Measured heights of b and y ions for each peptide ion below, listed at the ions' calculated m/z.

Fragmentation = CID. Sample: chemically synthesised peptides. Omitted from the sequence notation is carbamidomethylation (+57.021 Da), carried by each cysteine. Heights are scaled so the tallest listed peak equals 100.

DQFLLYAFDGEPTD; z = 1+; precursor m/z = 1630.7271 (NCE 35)
(504.245 1) <b4>, (518.209 1) <y5>, (617.329 2) <b5>, (633.236 1) <y6>
(780.305 8) <y7>, (780.393 8) <b6>, (851.342 16) <y8>, (851.430 16) <b7>
(998.498 18) <b8>, (1014.405 5) <y9>, (1113.525 7) <b9>, (1127.489 2) <y10>
(1170.547 6) <b10>, (1240.573 1) <y11>, (1299.589 100) <b11>, (1387.642 1) <y12>
(1396.642 1) <b12>, (1497.690 6) <b13>, (1515.700 1) <y13>

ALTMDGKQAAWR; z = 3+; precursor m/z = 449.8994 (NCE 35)
(175.119 1) <y1>, (185.128 11) <b2>, (216.621 1) <y3++>, (252.140 1) <y4++>
(286.176 2) <b3>, (316.169 3) <y5++>, (359.184 1) <b7++>, (361.198 5) <y2>
(408.727 13) <y7++>, (417.217 1) <b4>, (423.213 4) <b8++>, (432.235 11) <y3>
(458.731 1) <b9++>, (466.241 6) <y8++>, (494.250 5) <b10++>, (503.272 7) <y4>
(531.761 12) <y9++>, (532.244 12) <b5>, (582.285 100) <y10++>, (589.265 1) <b6>
(631.331 2) <y5>, (638.827 2) <y11++>, (717.360 2) <b7>, (759.426 1) <y6>
(845.419 1) <b8>, (916.456 1) <b9>

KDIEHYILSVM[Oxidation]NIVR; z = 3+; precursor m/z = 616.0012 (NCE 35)
(175.119 1) <y1>, (179.110 1) <b3++>, (244.129 4) <b2>, (251.161 1) <y4++>
(274.187 13) <y2>, (312.161 4) <b5++>, (324.679 5) <y5++>, (357.213 3) <b3>
(374.213 11) <y6++>, (387.271 6) <y3>, (393.693 31) <b6++>, (417.729 8) <y7++>
(450.235 67) <b7++>, (474.271 20) <y8++>, (486.256 5) <b4>, (501.314 29) <y4>
(506.777 66) <b8++>, (530.813 8) <y9++>, (550.293 28) <b9++>, (599.827 43) <b10++>
(623.315 26) <b5>, (648.350 69) <y5>, (673.345 20) <b11++>, (680.874 8) <y11++>
(730.366 11) <b12++>, (745.395 4) <y12++>, (747.418 34) <y6>, (786.378 42) <b6>
(786.908 42) <b13++>, (801.937 13) <y13++>, (834.450 100) <y7>, (836.442 39) <b14++>
(859.451 53) <y14++>, (899.462 27) <b7>, (947.534 76) <y8>, (1012.546 14) <b8>
(1060.618 11) <y9>, (1099.578 4) <b9>, (1198.647 2) <b10>, (1223.682 2) <y10>
(1345.682 1) <b11>, (1360.741 1) <y11>

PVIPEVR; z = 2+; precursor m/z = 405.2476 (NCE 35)
(175.119 1) <y1>, (197.128 54) <b2>, (250.645 1) <y4++>, (274.187 6) <y2>
(307.187 3) <y5++>, (310.213 42) <b3>, (356.721 1) <y6++>, (403.230 1) <y3>
(500.283 100) <y4>, (536.308 3) <b5>, (613.367 61) <y5>, (635.376 1) <b6>
(712.435 4) <y6>

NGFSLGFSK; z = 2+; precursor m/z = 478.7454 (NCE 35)
(147.113 1) <y1>, (172.072 7) <b2>, (234.145 10) <y2>, (276.163 1) <y5++>
(319.140 53) <b3>, (381.213 8) <y3>, (393.213 5) <y7++>, (406.172 6) <b4>
(421.724 3) <y8++>, (438.235 46) <y4>, (519.256 3) <b5>, (551.319 21) <y5>
(576.278 1) <b6>, (638.351 100) <y6>, (723.346 4) <b7>, (785.419 26) <y7>
(810.378 2) <b8>, (842.441 6) <y8>

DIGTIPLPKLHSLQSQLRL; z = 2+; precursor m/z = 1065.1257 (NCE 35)
(387.187 4) <b4>, (401.287 1) <y3>, (468.282 1) <b9++>, (500.271 2) <b5>
(529.346 2) <y4>, (541.309 1) <y9++>, (593.353 1) <b11++>, (597.324 2) <b6>
(597.851 2) <y10++>, (616.378 6) <y5>, (661.899 1) <y11++>, (693.411 1) <b13++>
(710.408 48) <b7>, (710.425 48) <y12++>, (744.436 8) <y6>, (757.440 1) <b14++>
(766.967 2) <y13++>, (807.461 1) <b8>, (815.494 90) <y14++>, (857.520 7) <y7>
(864.986 1) <b16++>, (872.036 17) <y15++>, (921.528 1) <b17++>, (922.559 4) <y16++>
(935.556 1) <b9>, (944.552 22) <y8>, (951.070 24) <y17++>, (999.578 11) <b18++>
(1007.612 100) <y18++>, (1048.640 6) <b10>, (1081.611 34) <y9>, (1185.699 5) <b11>
(1194.695 18) <y10>, (1272.731 2) <b12>, (1322.790 4) <y11>, (1385.815 3) <b13>
(1419.843 62) <y12>, (1513.874 3) <b14>, (1532.927 5) <y13>, (1600.906 1) <b15>
(1629.980 75) <y14>, (1728.964 1) <b16>, (1743.064 2) <y15>, (1842.048 1) <b17>
(1844.112 1) <y16>, (1901.133 1) <y17>

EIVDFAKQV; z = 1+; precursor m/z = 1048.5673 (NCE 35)
(342.202 1) <b3>, (374.240 14) <y3>, (445.277 12) <y4>, (457.229 6) <b4>
(592.345 19) <y5>, (604.298 13) <b5>, (675.335 45) <b6>, (707.372 15) <y6>
(803.430 19) <b7>, (806.441 9) <y7>, (919.525 3) <y8>, (931.488 100) <b8>

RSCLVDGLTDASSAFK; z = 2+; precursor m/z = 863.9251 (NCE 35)
(244.140 1) <b2>, (294.181 7) <y2>, (365.218 4) <y3>, (404.171 4) <b3>
(451.232 3) <b8++>, (452.250 7) <y4>, (470.243 5) <y9++>, (498.753 2) <y10++>
(501.755 6) <b9++>, (517.255 3) <b4>, (539.282 8) <y5>, (556.267 2) <y11++>
(559.269 6) <b10++>, (594.788 7) <b11++>, (610.320 38) <y6>, (616.324 15) <b5>
(638.304 7) <b12++>, (662.343 4) <y13++>, (681.820 2) <b13++>, (717.338 11) <b14++>
(725.346 9) <y7>, (731.350 100) <b6>, (742.359 4) <y14++>, (785.875 10) <y15++>
(788.372 19) <b7>, (790.872 25) <b15++>, (826.394 22) <y8>, (901.456 17) <b8>
(939.478 6) <y9>, (996.500 83) <y10>, (1002.504 8) <b9>, (1111.527 15) <y11>
(1117.531 53) <b10>, (1188.568 13) <b11>, (1210.595 4) <y12>, (1275.600 10) <b12>
(1323.679 2) <y13>, (1362.632 8) <b13>, (1433.669 26) <b14>, (1483.710 3) <y14>
(1570.742 3) <y15>, (1580.737 16) <b15>

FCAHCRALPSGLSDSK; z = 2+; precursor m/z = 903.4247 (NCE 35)
(308.106 1) <b2>, (349.172 1) <y3>, (379.143 2) <b3>, (436.204 5) <y4>
(452.243 1) <y9++>, (508.731 2) <b8++>, (516.202 3) <b4>, (549.288 1) <y5>
(557.258 16) <b9++>, (600.774 2) <b10++>, (606.309 6) <y6>, (629.284 4) <b11++>
(676.233 5) <b5>, (685.826 6) <b12++>, (693.341 5) <y7>, (714.357 8) <y13++>
(729.342 3) <b13++>, (749.875 9) <y14++>, (786.856 49) <b14++>, (790.394 62) <y8>
(830.372 18) <b15++>, (832.334 11) <b6>, (974.515 5) <y10>, (1016.455 100) <b8>
(1113.508 4) <b9>, (1130.616 4) <y11>, (1200.540 4) <b10>, (1257.562 4) <b11>
(1290.647 8) <y12>, (1370.646 12) <b12>, (1427.706 2) <y13>, (1457.678 1) <b13>
(1498.743 2) <y14>, (1572.705 19) <b14>, (1658.774 1) <y15>, (1659.737 2) <b15>

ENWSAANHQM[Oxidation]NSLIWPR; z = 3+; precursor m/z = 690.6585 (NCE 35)
(244.093 9) <b2>, (272.172 20) <y2>, (286.171 4) <y4++>, (386.229 2) <y6++>
(430.172 7) <b3>, (443.251 3) <y7++>, (455.694 4) <b8++>, (458.251 58) <y3>
(517.204 8) <b4>, (519.723 3) <b9++>, (571.335 59) <y4>, (580.798 24) <y9++>
(588.241 13) <b5>, (593.241 13) <b10++>, (649.327 16) <y10++>, (650.262 11) <b11++>
(659.278 21) <b6>, (684.419 21) <y5>, (706.349 38) <y11++>, (741.867 100) <y12++>
(750.320 4) <b13++>, (771.451 9) <y6>, (773.321 6) <b7>, (777.386 69) <y13++>
(806.862 12) <b14++>, (820.902 88) <y14++>, (885.494 13) <y7>, (899.902 15) <b15++>
(910.380 5) <b8>, (913.941 40) <y15++>, (948.428 3) <b16++>, (970.963 9) <y16++>
(1032.530 3) <y8>, (1038.439 2) <b9>, (1160.588 2) <y9>, (1185.474 2) <b10>
(1482.727 1) <y12>

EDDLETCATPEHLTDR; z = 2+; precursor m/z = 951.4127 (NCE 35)
(290.146 1) <y2>, (360.104 2) <b3>, (391.194 5) <y3>, (473.188 1) <b4>
(504.278 6) <y4>, (520.262 1) <y9++>, (600.277 2) <y10++>, (602.230 3) <b5>
(641.337 17) <y5>, (650.801 9) <y11++>, (703.278 2) <b6>, (715.322 4) <y12++>
(756.320 1) <b13++>, (770.379 3) <y6>, (771.865 24) <y13++>, (829.378 27) <y14++>
(863.309 2) <b7>, (867.432 100) <y7>, (934.346 4) <b8>, (968.480 29) <y8>
(1035.394 8) <b9>, (1039.517 22) <y9>, (1132.446 1) <b10>, (1199.547 21) <y10>
(1261.489 1) <b11>, (1300.595 26) <y11>, (1398.548 4) <b12>, (1429.638 6) <y12>
(1511.632 6) <b13>, (1542.722 1) <y13>, (1612.680 2) <b14>, (1657.749 1) <y14>
(1727.707 7) <b15>

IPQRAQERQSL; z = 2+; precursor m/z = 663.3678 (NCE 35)
(211.144 1) <b2>, (219.134 1) <y2>, (339.203 1) <b3>, (347.193 1) <y3>
(380.701 1) <y6++>, (412.225 1) <b7++>, (490.275 12) <b8++>, (494.270 3) <y8++>
(495.304 3) <b4>, (503.294 14) <y4>, (554.305 7) <b9++>, (558.299 3) <y9++>
(566.341 4) <b5>, (597.821 27) <b10++>, (606.826 100) <y10++>, (632.336 4) <y5>
(694.399 3) <b6>, (760.395 2) <y6>, (823.442 13) <b7>, (831.432 8) <y7>
(979.543 1) <b8>, (987.533 1) <y8>, (1107.602 1) <b9>, (1115.592 1) <y9>
(1212.644 1) <y10>

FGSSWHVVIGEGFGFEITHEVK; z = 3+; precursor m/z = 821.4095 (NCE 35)
(246.181 6) <y2>, (292.129 1) <b3>, (307.169 2) <y5++>, (351.653 1) <b6++>
(363.711 4) <y6++>, (375.224 7) <y3>, (379.161 2) <b4>, (401.188 3) <b7++>
(428.232 6) <y7++>, (450.722 2) <b8++>, (501.766 13) <y8++>, (507.264 1) <b9++>
(512.283 22) <y4>, (530.277 22) <y9++>, (565.241 6) <b5>, (600.296 5) <b11++>
(603.811 13) <y10++>, (613.330 51) <y5>, (628.807 7) <b12++>, (632.322 29) <y11++>
(696.843 11) <y12++>, (702.299 29) <b6>, (702.341 29) <b13++>, (725.354 67) <y13++>
(726.414 74) <y6>, (801.368 33) <b7>, (804.386 21) <b15++>, (855.457 72) <y7>
(868.907 13) <b16++>, (900.436 44) <b8>, (925.449 6) <b17++>, (1002.525 45) <y8>
(1013.520 62) <b9>, (1042.534 47) <y18++>, (1059.547 100) <y9>, (1070.542 11) <b10>
(1086.050 9) <y19++>, (1199.584 26) <b11>, (1206.615 14) <y10>, (1256.606 27) <b12>
(1263.637 21) <y11>, (1392.679 3) <y12>, (1403.674 12) <b13>, (1449.701 13) <y13>
(1460.696 13) <b14>, (1562.785 3) <y14>, (1607.764 3) <b15>, (1661.853 3) <y15>
(1736.807 2) <b16>, (1760.922 1) <y16>, (1849.891 1) <b17>, (1950.938 1) <b18>

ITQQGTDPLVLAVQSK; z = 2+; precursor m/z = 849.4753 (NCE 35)
(343.198 3) <b3>, (362.203 13) <y3>, (461.272 19) <y4>, (471.256 10) <b4>
(528.278 5) <b5>, (532.309 42) <y5>, (585.840 1) <y11++>, (614.351 1) <y12++>
(629.325 5) <b6>, (645.393 72) <y6>, (678.380 9) <y13++>, (742.409 48) <y14++>
(744.352 57) <b7>, (744.461 57) <y7>, (792.933 17) <y15++>, (857.545 2) <y8>
(954.489 100) <b9>, (954.598 100) <y9>, (1053.557 35) <b10>, (1069.625 39) <y10>
(1166.642 24) <b11>, (1170.673 24) <y11>, (1227.694 64) <y12>, (1237.679 17) <b12>
(1336.747 20) <b13>, (1355.753 24) <y13>, (1464.806 6) <b14>, (1483.812 1) <y14>
(1551.838 1) <b15>